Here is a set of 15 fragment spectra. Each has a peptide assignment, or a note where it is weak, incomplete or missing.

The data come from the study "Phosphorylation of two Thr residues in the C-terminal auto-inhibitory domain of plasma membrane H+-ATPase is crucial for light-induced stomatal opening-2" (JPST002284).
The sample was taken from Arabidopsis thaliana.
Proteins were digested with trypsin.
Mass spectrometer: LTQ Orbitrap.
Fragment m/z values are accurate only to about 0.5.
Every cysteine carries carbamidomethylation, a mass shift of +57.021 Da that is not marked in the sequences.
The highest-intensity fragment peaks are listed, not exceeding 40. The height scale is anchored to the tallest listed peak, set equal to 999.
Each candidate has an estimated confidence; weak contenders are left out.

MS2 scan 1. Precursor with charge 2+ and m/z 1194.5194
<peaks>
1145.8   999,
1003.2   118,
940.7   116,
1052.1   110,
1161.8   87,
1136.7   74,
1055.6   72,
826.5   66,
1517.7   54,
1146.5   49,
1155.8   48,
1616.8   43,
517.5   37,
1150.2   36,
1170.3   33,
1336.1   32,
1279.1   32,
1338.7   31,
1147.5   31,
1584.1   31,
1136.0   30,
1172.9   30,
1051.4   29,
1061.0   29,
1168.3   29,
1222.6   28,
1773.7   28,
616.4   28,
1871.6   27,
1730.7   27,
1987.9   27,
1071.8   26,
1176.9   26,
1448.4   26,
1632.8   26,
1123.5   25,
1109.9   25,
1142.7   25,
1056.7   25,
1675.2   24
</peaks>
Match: AVDAGMLDYDS[+79.9663]DDNPIVVDKR
Reliability: confident, 99%
PTMs: phosphorylation on S11
Error: -4.6 ppm
Explained intensity: 69%
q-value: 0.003
Fragment ions:
y5: 616.4
y7: 826.5
y8: 940.7
y18-H3PO4^2: 1003.2
b10: 1051.4
y18^2: 1052.1
y9: 1055.6
y9 iso1: 1056.7
parent-H3PO4^2: 1145.8
y20-H2O^2: 1150.2
b13: 1448.4
y13-H3PO4: 1517.7
y14-H3PO4: 1632.8
y14: 1730.7
b17-H3PO4: 1773.7
b17: 1871.6
b19-H3PO4: 1987.9

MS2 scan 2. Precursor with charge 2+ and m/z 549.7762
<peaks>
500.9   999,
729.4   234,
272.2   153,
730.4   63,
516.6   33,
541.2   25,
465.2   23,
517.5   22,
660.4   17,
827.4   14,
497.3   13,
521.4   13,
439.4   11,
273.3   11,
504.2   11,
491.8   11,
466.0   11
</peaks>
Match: VLQRYS[+79.9663]PR
Reliability: probable, 85%
PTMs: phosphorylation on S6
Error: -0.4 ppm
Explained intensity: 88%
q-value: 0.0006
Fragment ions:
y2: 272.2
parent-H3PO4^2: 500.9
b6-H3PO4: 729.4
b6-H3PO4 iso1: 730.4
b6: 827.4

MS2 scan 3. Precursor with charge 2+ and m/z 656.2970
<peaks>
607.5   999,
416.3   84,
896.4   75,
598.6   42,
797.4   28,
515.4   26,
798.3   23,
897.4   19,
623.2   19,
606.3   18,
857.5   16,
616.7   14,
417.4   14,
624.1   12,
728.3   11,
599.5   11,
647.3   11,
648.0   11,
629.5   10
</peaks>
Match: RMS[+79.9663]ENVVPSGR
Reliability: probable, 90%
PTMs: phosphorylation on S3
Error: -0.6 ppm
Explained intensity: 86%
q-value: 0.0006
Fragment ions:
y4: 416.3
y4 iso1: 417.4
y5: 515.4
parent-H3PO4^2: 607.5
b6: 797.4
b7: 896.4
b7 iso1: 897.4

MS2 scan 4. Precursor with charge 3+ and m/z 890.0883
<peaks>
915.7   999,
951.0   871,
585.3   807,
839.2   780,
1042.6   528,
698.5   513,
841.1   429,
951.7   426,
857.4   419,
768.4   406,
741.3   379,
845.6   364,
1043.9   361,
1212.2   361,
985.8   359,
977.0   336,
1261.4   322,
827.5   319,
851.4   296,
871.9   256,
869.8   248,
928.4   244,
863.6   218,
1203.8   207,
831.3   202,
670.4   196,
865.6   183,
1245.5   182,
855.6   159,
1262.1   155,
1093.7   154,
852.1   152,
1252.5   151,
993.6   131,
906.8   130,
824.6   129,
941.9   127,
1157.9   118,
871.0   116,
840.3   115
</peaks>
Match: AT[+79.9663]TEVGEAPATTTEAETTELPEIVK
Reliability: possible, 50%
Lower-ranked matches: ATT[+79.9663]EVGEAPATTTEAETTELPEIVK - possible, 40%
Too few site-determining ions to place the modification firmly.
Fragment ions for the first candidate:
y5: 585.3
b7-H3PO4: 670.4
y6: 698.5
b8-H3PO4: 741.3
b7: 768.4
y7: 827.5
y15^2: 831.3
b8: 839.2
b8 iso1: 840.3
parent-H3PO4^3: 857.4
y17^2: 915.7
y8: 928.4
y18-H2O^2: 941.9
y18^2: 951.0
b19-H2O^2: 977.0
b19^2: 985.8
b20-H3PO4^2: 993.6
b20^2: 1042.6
y20^2: 1043.9
y21^2: 1093.7
y22^2: 1157.9
b23^2: 1212.2
b24-H2O^2: 1252.5
b24^2: 1261.4

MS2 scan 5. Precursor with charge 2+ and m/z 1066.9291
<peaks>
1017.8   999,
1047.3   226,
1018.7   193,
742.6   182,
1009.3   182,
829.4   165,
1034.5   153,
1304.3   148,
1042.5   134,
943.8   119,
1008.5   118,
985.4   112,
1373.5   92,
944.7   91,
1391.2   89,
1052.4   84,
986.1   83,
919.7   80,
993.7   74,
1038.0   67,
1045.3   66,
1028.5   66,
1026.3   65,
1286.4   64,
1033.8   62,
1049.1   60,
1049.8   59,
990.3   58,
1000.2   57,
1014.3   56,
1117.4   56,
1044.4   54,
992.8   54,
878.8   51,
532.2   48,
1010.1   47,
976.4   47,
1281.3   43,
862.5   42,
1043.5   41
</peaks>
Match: [+42.0106]-ATADEFS[+79.9663]DEDTSPIEEVR
Reliability: likely, 65%
Lower-ranked matches: [+42.0106]-AT[+79.9663]ADEFSDEDTSPIEEVR - unlikely, 15%
Too few site-determining ions to place the modification firmly.
Fragment ions for the first candidate:
y4: 532.2
y6: 742.6
y7: 829.4
b9-H3PO4: 990.3
parent-H3PO4^2: 1017.8
y9-NH3: 1028.5
y9: 1045.3
b11-H2O: 1286.4
b11: 1304.3
b12-H2O: 1373.5
b12: 1391.2

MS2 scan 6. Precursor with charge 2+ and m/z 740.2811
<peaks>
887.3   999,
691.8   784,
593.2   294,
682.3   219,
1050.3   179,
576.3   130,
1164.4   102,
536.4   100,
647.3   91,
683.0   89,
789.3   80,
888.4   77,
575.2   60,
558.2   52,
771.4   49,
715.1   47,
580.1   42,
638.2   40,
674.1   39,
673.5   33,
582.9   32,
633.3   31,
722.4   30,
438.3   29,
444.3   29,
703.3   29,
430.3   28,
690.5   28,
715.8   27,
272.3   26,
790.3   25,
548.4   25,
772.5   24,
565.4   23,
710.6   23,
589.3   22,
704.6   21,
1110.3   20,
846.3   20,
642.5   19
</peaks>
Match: SVENYPSS[+79.9663]PS[+79.9663]PR
Reliability: probable, 90%
Lower-ranked matches: SVENYPS[+79.9663]SPS[+79.9663]PR - unlikely, 5%
Too few site-determining ions to place the modification firmly.
PTMs: phosphorylation on S8 and phosphorylation on S10
Error: -0.2 ppm
Explained intensity: 57%
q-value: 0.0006
Fragment ions for the first candidate:
b4: 430.3
y4-H3PO4: 438.3
y7^2: 444.3
y4: 536.4
b5-H2O: 575.2
b5-NH3: 576.3
y9^2: 582.9
b5: 593.2
y10^2: 647.3
y5: 703.3
y7-H3PO4: 789.3
b8-H3PO4: 846.3
y7: 887.3
y7 iso1: 888.4
y8: 1050.3
b10-H3PO4: 1110.3
y9: 1164.4

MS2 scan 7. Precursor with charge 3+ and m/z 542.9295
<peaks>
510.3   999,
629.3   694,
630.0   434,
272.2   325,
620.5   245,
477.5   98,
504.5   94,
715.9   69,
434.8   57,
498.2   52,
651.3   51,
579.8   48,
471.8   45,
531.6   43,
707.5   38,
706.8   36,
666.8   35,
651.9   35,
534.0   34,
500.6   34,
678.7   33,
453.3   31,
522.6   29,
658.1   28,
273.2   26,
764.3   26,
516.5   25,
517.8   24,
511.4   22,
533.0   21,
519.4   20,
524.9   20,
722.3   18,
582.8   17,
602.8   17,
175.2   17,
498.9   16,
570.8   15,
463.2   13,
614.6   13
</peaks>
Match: VPEHASQRPVSS[+79.9663]PR
Reliability: probable, 95%
PTMs: phosphorylation on S12
Error: -0.5 ppm
Explained intensity: 59%
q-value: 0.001
Fragment ions:
y2: 272.2
b8^2: 453.3
y13-H3PO4^3 or y12^3: 477.5
y9-H3PO4^2: 498.2
parent-H3PO4^3: 510.3
b12-H3PO4^2: 629.3
y11^2: 651.3
y12-H3PO4^2: 666.8
y13^2: 764.3

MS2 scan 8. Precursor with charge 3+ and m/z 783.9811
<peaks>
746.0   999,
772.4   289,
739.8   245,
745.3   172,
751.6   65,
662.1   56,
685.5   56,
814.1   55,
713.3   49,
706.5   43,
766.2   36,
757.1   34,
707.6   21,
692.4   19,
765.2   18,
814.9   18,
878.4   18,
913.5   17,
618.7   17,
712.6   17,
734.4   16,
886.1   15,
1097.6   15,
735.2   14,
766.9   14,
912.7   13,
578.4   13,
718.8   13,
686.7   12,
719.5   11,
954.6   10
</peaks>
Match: QFS[+79.9663]HGHSS[+79.9663]PKFEDGASSAGTR
Reliability: likely, 70%
Lower-ranked matches: QFSHGHS[+79.9663]S[+79.9663]PKFEDGASSAGTR - unlikely, 10%; QFS[+79.9663]HGHS[+79.9663]SPKFEDGASSAGTR - unlikely, 10%
Too few site-determining ions to place the modification firmly.
Species: Arabidopsis thaliana
Fragment ions for the first candidate:
y13^2: 662.1
y8: 706.5
y8 iso1: 707.6
y15-H3PO4^2: 739.8
y14^2: 745.3
parent-H3PO4^3: 751.6

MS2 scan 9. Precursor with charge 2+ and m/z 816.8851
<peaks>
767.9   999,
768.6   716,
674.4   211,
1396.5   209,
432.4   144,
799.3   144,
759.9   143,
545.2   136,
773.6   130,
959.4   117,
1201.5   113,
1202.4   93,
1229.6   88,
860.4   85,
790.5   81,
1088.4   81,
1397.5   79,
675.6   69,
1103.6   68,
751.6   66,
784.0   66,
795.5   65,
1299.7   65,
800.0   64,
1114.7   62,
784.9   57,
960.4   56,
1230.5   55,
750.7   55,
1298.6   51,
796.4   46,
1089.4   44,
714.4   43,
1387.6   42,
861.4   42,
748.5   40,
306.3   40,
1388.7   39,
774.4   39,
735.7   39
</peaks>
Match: VHS[+79.9663]DNNLVELGEVK
Reliability: confident, 99%
PTMs: phosphorylation on S3
Error: +0.0 ppm
Explained intensity: 60%
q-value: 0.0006
Fragment ions:
b3-H3PO4: 306.3
y4: 432.4
y5: 545.2
y6: 674.4
parent-H3PO4^2: 767.9
y7: 773.6
b7: 860.4
b8: 959.4
b8 iso1: 960.4
b9: 1088.4
b9 iso1: 1089.4
b10-H3PO4: 1103.6
y10: 1114.7
b10: 1201.5
b10 iso1: 1202.4
y11: 1229.6
y12-H3PO4: 1298.6
b12: 1387.6
y12: 1396.5
y12 iso1: 1397.5

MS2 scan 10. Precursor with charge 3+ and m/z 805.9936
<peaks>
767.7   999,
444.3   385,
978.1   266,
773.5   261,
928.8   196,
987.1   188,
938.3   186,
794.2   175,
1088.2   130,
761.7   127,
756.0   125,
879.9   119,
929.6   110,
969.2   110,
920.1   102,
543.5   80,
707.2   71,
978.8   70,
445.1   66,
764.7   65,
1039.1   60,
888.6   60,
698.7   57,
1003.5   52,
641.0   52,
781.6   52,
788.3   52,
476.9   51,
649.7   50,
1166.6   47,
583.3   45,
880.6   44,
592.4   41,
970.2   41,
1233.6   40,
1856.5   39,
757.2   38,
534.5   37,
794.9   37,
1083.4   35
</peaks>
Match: QLS[+79.9663]TREDGTDDDDDDDVPISK
Reliability: possible, 50%
Lower-ranked matches: QLST[+79.9663]REDGTDDDDDDDVPISK - unlikely, 25%; QLSTREDGT[+79.9663]DDDDDDDVPISK - unlikely, 20%
Too few site-determining ions to place the modification firmly.
Fragment ions for the first candidate:
y4: 444.3
y4 iso1: 445.1
b10-H2O^2: 583.3
b10^2: 592.4
b11-H2O^2: 641.0
b11^2: 649.7
b12^2: 707.2
b13-H2O^2: 756.0
b13^2: 764.7
y7: 773.5
b15^2: 879.9
b16-H2O^2 or b16-NH3^2: 928.8
b17-H3PO4^2: 938.3
b17-H2O^2: 978.1
b17^2: 987.1
y9: 1003.5
y19-H3PO4^2: 1039.1
y19^2: 1088.2
b10-NH3: 1166.6
y11: 1233.6

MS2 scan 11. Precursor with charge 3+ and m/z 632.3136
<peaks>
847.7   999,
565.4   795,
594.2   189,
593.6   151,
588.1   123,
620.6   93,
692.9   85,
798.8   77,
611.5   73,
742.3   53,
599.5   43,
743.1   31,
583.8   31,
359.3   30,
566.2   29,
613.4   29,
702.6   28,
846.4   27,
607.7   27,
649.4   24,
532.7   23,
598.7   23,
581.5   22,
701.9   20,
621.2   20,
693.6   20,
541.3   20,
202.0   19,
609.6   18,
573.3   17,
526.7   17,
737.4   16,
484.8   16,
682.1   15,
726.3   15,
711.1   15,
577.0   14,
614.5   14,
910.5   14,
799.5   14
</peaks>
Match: NSPIVSSEINKLSS[+79.9663]PSR
Reliability: probable, 85%
Lower-ranked matches: NSPIVSSEINKLS[+79.9663]SPSR - unlikely, 10%
Too few site-determining ions to place the modification firmly.
PTMs: phosphorylation on S14
Error: -0.4 ppm
Explained intensity: 64%
Fragment ions for the first candidate:
y3: 359.3
y15^3: 565.4
b6-NH3: 581.5
b6: 598.7
y5: 613.4
y5 iso1: 614.5
y11^2: 649.4
y12^2: 692.9
y15-H3PO4^2: 798.8
y15^2: 847.7

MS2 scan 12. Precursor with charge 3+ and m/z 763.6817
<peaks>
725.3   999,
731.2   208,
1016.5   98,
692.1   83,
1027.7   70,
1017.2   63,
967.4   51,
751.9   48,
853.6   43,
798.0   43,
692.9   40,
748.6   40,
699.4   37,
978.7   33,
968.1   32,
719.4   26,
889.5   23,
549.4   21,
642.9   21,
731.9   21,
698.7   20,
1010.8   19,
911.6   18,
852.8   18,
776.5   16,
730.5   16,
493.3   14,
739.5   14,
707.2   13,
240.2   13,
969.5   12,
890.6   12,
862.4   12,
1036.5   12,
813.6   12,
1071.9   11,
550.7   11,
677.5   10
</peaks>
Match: EKPLVQVLS[+79.9663]DDDS[+79.9663]EVKEAK
Reliability: confident, 99%
PTMs: phosphorylation on S9 and phosphorylation on S13
Error: +0.3 ppm
Explained intensity: 29%
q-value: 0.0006
Species: Arabidopsis thaliana
Fragment ions:
b5-H2O: 549.4
y11-H3PO4^2: 642.9
y11^2: 692.1
y12-H3PO4^2: 699.4
parent-H3PO4^3: 731.2
y12^2: 748.6
y13^2: 798.0
b8-H2O: 889.5
b8-H2O iso1: 890.6
y17^2: 1016.5
b17-H2O^2: 1027.7

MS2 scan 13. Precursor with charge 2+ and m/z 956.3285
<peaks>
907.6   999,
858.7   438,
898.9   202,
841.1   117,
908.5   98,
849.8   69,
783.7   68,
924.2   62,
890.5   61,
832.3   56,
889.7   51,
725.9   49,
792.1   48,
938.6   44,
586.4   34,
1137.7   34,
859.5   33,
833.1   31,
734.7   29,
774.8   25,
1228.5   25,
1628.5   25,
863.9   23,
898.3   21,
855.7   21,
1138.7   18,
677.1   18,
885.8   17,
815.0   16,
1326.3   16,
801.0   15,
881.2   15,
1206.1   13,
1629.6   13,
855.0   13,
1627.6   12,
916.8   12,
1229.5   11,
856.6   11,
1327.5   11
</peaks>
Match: GKVGEDIRS[+79.9663]DS[+79.9663]EDDDD
Reliability: confident, 99%
PTMs: phosphorylation on S9 and phosphorylation on S11
Error: -1.7 ppm
Explained intensity: 51%
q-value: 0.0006
Fragment ions:
b6: 586.4
b13-H3PO4^2: 725.9
b14-H3PO4^2: 783.7
b15-H3PO4^2: 841.1
b8: 855.7
b8 iso1: 856.6
y14^2: 863.9
y7: 890.5
parent-H3PO4^2: 907.6
b10: 1137.7
b10 iso1: 1138.7
y10-H3PO4: 1228.5
y10-H3PO4 iso1: 1229.5

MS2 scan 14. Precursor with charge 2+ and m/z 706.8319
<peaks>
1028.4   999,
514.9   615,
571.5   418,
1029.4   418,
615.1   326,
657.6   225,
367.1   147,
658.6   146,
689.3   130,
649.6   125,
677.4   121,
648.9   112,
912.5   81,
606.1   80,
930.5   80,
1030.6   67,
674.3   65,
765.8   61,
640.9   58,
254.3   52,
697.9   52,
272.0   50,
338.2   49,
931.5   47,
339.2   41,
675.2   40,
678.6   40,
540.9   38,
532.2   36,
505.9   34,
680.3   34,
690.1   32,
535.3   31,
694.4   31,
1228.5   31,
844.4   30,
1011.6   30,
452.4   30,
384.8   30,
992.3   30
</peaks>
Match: AISLPSS[+79.9663]PQNYR
Reliability: probable, 90%
Lower-ranked matches: AISLPS[+79.9663]SPQNYR - unlikely, 5%
Too few site-determining ions to place the modification firmly.
PTMs: phosphorylation on S7
Error: -0.3 ppm
Explained intensity: 73%
Fragment ions for the first candidate:
b3-H2O: 254.3
y2: 338.2
b4-H2O: 367.1
y3: 452.4
y8^2: 514.9
y9^2: 571.5
y10-H2O^2: 606.1
y10^2: 615.1
parent-H3PO4^2: 657.6
y5: 677.4
parent-H2O^2: 697.9
y6: 844.4
y8-H3PO4: 930.5
y8: 1028.4
y8 iso1: 1029.4
y10: 1228.5

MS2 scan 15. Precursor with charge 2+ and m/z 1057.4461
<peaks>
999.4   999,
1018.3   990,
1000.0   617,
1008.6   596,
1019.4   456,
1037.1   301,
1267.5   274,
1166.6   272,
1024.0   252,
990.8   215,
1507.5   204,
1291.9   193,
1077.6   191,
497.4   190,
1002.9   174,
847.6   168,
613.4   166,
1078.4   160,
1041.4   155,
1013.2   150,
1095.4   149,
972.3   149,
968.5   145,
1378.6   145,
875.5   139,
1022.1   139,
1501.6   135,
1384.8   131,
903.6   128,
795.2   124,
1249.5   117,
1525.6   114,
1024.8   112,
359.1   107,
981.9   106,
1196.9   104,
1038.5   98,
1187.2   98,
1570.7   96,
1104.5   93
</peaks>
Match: GFGNNVEETFGSYVSS[+79.9663]PSR
Reliability: likely, 65%
Lower-ranked matches: GFGNNVEETFGSYVS[+79.9663]SPSR - unlikely, 15%
Too few site-determining ions to place the modification firmly.
Fragment ions for the first candidate:
b4-NH3 or y3: 359.1
y5: 613.4
b8: 847.6
y7: 875.5
parent-H3PO4^2: 1008.6
y9: 1019.4
b10-H2O: 1077.6
b10: 1095.4
y10: 1166.6
y11: 1267.5
y12-H2O: 1378.6
b14: 1501.6
y13: 1525.6
b15-H2O: 1570.7